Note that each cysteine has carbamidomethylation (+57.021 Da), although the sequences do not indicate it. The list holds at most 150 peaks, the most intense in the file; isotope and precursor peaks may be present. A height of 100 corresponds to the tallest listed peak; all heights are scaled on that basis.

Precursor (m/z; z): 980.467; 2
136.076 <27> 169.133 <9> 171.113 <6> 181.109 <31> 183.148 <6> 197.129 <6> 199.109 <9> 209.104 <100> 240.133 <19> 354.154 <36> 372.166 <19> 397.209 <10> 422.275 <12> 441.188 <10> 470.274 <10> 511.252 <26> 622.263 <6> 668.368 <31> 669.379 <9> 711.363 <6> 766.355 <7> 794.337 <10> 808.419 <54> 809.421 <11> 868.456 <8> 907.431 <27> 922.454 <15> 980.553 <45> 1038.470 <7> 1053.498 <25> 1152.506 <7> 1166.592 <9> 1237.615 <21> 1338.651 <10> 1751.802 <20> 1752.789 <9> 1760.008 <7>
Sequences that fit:
  HAYSYTAIMNPTVNSYK (high)
Molecular formula: C88H130N22O27S
Calculated monoisotopic mass: 1958.9196 Da
Bonds covered: 11 of 16
Protein match: Glutamine synthetase (glnA, A0AAX1K149)
Species: Streptococcus mutans
Observed mass: 1958.919 Da
Fragment assignments: 136.076 imm(Y) | 171.113 int PT-CO | 181.109 a2 | 199.109 int PT | 209.104 b2 | 354.154 b3-H2O | 372.166 b3 | 397.209 y3 | 441.188 b4-H2O | 511.252 y4 | 622.263 b5 | 711.363 y6 | 766.355 a7 | 794.337 b7 | 808.419 y7 | 809.421 y7 isotope | 907.431 b8 | 922.454 y8 | 1038.470 b9 | 1053.498 y9 | 1152.506 b10 | 1166.592 y10 | 1237.615 y11 | 1338.651 y12 | 1751.802 y15

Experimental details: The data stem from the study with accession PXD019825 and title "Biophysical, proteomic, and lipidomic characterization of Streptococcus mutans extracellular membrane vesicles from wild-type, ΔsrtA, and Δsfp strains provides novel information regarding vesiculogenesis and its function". Taxon: Streptococcus mutans serotype C. Digestion protease: trypsin. The experiment used Q Exactive HF as its mass spectrometer.